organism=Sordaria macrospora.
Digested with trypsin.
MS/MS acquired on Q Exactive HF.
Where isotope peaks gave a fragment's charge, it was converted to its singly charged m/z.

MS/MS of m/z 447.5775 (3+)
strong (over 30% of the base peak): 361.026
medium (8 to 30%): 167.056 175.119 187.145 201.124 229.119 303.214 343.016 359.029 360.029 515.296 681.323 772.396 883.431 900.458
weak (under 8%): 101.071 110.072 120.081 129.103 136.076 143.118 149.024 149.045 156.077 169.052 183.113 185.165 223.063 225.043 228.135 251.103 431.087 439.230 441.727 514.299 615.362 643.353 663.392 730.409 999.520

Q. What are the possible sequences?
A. LDLVQEQPDKR
Confidence in the match: confident, 99%

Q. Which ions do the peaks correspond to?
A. y1 175.119; y2 303.214; y4 515.296; y5 643.353; y6 772.396; y7 900.458; y8 999.520; b2 229.119; y7-NH3 883.431; y7-H2O++ 441.727; a2 201.124; imm. Q 101.071

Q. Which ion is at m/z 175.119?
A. The identity of the m/z 175.119 peak is y1: the last residue (R), charge 1+.

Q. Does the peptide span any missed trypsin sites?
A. Yes: after K10 (1 in all).

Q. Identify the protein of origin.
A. GTP-binding protein ypt5 (SMACR_01582, A0A8S9A339), residues 135 to 145.